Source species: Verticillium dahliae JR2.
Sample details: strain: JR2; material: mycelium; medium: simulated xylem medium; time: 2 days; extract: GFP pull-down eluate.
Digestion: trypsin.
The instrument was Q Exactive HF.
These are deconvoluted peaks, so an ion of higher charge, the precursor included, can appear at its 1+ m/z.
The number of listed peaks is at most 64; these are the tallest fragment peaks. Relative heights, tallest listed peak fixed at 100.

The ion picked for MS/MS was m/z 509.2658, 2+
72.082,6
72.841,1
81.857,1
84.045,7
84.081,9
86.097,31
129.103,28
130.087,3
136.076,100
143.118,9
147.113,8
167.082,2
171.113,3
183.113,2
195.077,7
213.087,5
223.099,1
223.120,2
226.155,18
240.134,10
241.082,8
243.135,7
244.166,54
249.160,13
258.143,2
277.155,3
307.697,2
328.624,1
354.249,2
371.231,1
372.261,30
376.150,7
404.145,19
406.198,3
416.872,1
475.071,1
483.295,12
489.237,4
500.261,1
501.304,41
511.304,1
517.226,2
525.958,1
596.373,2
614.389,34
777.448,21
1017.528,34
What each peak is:
a1: 84.045
immonium K-NH3: 84.081
immonium L/I: 86.097
y1-H2O: 129.103
y1-NH3: 130.087
immonium Y: 136.076
y1: 147.113
a2: 213.087
y2-H2O: 226.155
int. EK-H2O: 240.134
b2: 241.082
int. LE: 243.135
y2: 244.166
int. YL-CO: 249.160
int. EK: 258.143
int. YL: 277.155
y5^2: 307.697
y3-H2O: 354.249
int. LEK: 371.231
y3: 372.261
a3: 376.150
b3: 404.145
int. EYL: 406.198
y4-H2O: 483.295
a4: 489.237
prec-H2O^2: 500.261
y4: 501.304
b4: 517.226
y5-H2O: 596.373
y5: 614.389
y6: 777.448
prec: 1017.528
Proposed peptide: (pyro)-QEYLEKPK
Conf.: very strong
PTMs: cyclisation to pyroglutamate on the N-terminus
Formula: C47H72N10O15
Bond coverage: 6 of 7
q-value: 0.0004
From protein: Elongation factor 1-gamma (BJF96_g5925, A0A2J8CL00)
Organism: Verticillium dahliae
Observed mass: 1016.517 Da